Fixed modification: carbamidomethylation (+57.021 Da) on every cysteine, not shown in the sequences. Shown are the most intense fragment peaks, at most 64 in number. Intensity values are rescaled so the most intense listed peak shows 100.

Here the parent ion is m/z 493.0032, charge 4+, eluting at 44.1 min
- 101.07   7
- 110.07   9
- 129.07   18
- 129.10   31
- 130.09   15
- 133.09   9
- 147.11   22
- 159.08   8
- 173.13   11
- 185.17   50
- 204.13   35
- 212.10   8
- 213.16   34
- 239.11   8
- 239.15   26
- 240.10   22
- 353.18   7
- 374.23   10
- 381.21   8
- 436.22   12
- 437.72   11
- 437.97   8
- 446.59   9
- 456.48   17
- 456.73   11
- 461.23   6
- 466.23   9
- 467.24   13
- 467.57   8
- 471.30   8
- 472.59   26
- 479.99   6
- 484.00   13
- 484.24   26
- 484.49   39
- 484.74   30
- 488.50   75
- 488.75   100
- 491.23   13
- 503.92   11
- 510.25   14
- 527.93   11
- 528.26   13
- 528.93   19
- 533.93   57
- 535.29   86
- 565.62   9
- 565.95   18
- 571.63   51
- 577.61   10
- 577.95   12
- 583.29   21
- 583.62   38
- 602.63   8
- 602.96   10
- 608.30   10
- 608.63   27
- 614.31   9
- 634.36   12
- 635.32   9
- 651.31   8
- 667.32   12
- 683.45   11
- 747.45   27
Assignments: 147.11: y_1+ +K | 204.13: y_2+ +G | 381.21: y_10+++ | 467.24: y_12+++ +EE | 510.25: y_13+++ +E | 533.93: y_14+++ +A | 571.63: y_15+++ +L | 614.31: y_16+++ +Q | 528.26: b_9++ | 608.30: b_16+++ | 129.10: y_1-H2O+ | 130.09: y_1-NH3+ | 239.11: b_2-H2O+ | 240.10: b_2-NH3+ | 353.18: b_3-NH3+ | 101.07: a_1+ | 488.50: precursor-H2O++++ | 488.75: precursor-NH3++++
Suggested sequence: QQLAEEEARRPRGEDGK
Confidence in the match: almost certain
Chemical formula: C79H133N29O30
Precursor error: +3.2 ppm
Bonds covered: 9 of 16
Species: Homo sapiens
Neutral mass: 1967.984 Da
Residues the ladder does not order: A8-R9, R10-D15

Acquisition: Source organism: Homo sapiens. Recorded for this sample: method: Q Exactive, LC-MS/MS. Protease used: trypsin. Dissociation method: HCD.